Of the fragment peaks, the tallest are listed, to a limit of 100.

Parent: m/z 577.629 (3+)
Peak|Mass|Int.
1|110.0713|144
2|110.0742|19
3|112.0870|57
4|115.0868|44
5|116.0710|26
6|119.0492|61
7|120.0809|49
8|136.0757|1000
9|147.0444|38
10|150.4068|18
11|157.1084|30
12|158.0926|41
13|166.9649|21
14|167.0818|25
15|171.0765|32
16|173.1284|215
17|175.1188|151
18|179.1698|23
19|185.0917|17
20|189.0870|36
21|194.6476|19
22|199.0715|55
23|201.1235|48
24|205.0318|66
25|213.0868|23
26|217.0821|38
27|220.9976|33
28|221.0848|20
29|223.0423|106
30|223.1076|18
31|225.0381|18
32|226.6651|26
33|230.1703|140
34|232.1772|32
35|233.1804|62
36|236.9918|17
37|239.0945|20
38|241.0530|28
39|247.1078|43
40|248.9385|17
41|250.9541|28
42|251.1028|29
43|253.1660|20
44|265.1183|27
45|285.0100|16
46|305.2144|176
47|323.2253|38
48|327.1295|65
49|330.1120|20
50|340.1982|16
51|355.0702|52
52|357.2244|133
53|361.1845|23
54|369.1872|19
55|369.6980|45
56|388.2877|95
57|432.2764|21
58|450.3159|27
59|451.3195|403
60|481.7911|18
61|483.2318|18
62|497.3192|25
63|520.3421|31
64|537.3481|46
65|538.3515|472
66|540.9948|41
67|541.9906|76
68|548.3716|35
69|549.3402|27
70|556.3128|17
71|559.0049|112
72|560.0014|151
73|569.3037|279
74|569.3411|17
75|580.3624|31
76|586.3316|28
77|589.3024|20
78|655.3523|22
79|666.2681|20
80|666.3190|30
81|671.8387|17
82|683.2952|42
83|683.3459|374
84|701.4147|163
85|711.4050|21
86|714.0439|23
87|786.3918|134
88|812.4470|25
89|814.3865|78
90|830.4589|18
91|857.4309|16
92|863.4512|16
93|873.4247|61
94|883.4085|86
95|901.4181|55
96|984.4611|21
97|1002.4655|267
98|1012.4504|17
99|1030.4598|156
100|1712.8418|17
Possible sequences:
#1 SIRPDNMSEYSK(+304.21) (near certain)
Elemental formula: C67[13C]7H120N18[15N]2O25S | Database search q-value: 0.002 | Neutral mass: 1729.865 Da
Ion assignments:
451.3195 → y1
538.3515 → y2
701.4147 → y3
830.4589 → y4
201.1235 → b2
357.2244 → b3
569.3037 → b5
683.3459 → b6
814.3865 → b7
901.4181 → b8
1030.4598 → b9
520.3421 → y2-18
812.4470 → y4-18
340.1982 → b3-17
666.3190 → b6-17
883.4085 → b8-18
1012.4504 → b9-18
173.1284 → a2
655.3523 → a6
786.3918 → a7
873.4247 → a8
1002.4655 → a9
185.0917 → internal-PD-28
189.0870 → internal-SE-28
199.0715 → internal-SE-18
213.0868 → internal-PD
217.0821 → internal-SE
223.1076 → internal-YS-28
251.1028 → internal-YS
327.1295 → internal-PDN
369.1872 → internal-RPD
483.2318 → internal-RPDN
112.0870 → imm R-17
136.0757 → imm Y
305.2144 → whole tag

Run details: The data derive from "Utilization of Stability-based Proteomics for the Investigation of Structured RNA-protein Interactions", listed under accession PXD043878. Sample: Homo sapiens. Experimental condition: strain: LNCaP; material: nuclear lysate. Protein digestion was performed with trypsin. These are HCD spectra acquired on Orbitrap Exploris 480.